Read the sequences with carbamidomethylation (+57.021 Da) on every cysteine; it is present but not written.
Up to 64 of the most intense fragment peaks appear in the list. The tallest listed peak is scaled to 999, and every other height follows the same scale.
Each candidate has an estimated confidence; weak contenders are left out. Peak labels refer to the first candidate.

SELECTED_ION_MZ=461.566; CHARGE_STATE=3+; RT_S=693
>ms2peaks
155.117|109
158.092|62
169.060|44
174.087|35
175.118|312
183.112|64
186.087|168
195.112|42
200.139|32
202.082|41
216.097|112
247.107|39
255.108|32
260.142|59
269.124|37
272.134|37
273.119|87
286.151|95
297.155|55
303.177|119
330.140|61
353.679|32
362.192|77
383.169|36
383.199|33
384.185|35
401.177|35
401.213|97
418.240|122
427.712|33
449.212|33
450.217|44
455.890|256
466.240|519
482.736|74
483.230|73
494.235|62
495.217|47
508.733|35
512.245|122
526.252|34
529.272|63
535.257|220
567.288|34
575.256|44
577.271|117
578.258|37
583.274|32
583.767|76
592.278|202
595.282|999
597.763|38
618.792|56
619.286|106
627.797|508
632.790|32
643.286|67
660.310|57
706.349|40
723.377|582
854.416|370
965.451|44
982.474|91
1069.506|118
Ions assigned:
175.118	y1
303.177	y2
466.240	y3
595.282	y4
723.377	y5
362.192	y5++
854.416	y6
427.712	y6++
982.474	y7
1069.506	y8
535.257	y8++
592.278	y9++
627.797	y10++
200.139	b2
401.213	b4
529.272	b5
660.310	b6
158.092	y1-NH3
286.151	y2-NH3
449.212	y3-NH3
577.271	y4-H2O
578.258	y4-NH3
706.349	y5-NH3
353.679	y5-NH3++
965.451	y7-NH3
482.736	y7-H2O++
483.230	y7-NH3++
526.252	y8-H2O++
583.274	y9-H2O++
583.767	y9-NH3++
618.792	y10-H2O++
619.286	y10-NH3++
183.112	b2-NH3
297.155	b3-NH3
383.199	b4-H2O
384.185	b4-NH3
512.245	b5-NH3
643.286	b6-NH3
455.890	p-NH3+++
174.087	int NS-CO
186.087	int AN
202.082	int NS
216.097	int SQ
255.108	int ANS-H2O
260.142	int MK
273.119	int ANS
330.140	int NSQ
401.177	int ANSQ
Suggested sequence: KANSQMKEYQR
How sure: confident
Alternatives: none close
Matched intensity: 89% | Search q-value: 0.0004 | Neutral mass: 1381.676 Da | Order not shown by the fragments: none

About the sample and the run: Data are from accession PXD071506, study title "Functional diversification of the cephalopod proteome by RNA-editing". The study's record names Homo sapiens and Doryteuthis pealeii. The proteins were cleaved with trypsin. Mass spectrometer: Orbitrap Exploris 480. Fragmentation method: HCD.